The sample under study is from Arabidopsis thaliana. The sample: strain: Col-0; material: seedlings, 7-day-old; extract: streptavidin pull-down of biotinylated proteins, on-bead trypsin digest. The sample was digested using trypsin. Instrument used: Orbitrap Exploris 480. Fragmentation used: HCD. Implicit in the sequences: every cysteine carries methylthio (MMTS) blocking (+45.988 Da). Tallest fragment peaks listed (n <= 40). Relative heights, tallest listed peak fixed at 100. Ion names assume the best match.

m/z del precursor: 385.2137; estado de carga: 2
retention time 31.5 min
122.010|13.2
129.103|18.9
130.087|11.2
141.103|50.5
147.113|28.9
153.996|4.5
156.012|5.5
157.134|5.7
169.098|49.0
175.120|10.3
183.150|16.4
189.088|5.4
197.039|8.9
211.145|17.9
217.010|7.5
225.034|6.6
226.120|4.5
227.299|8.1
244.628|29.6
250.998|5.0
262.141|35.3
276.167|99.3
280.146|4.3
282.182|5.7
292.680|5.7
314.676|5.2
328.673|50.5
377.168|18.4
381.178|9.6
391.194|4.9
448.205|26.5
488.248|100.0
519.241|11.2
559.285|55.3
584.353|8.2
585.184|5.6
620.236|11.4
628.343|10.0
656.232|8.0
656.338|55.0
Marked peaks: int. PA-CO (141.10), int. PA (169.10), y1 (175.12), a2 (183.15), b2 (211.15), y4++ (244.63), y2 (276.17), y5++ (280.15), b3 (282.18), y6++ (328.67), int. PAPD (381.18), y3 (391.19), y4 (488.25), y5 (559.29), y6 (656.34)
Top candidate: LPAPDTR
Match probability: 0.99
Modifications: none; Molecular formula: C33H56N10O11; Theoretical neutral mass: 768.4130 Da; Precursor error: -0.2 ppm; Bond coverage: 6 of 6; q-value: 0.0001; Stretches of unproven order: none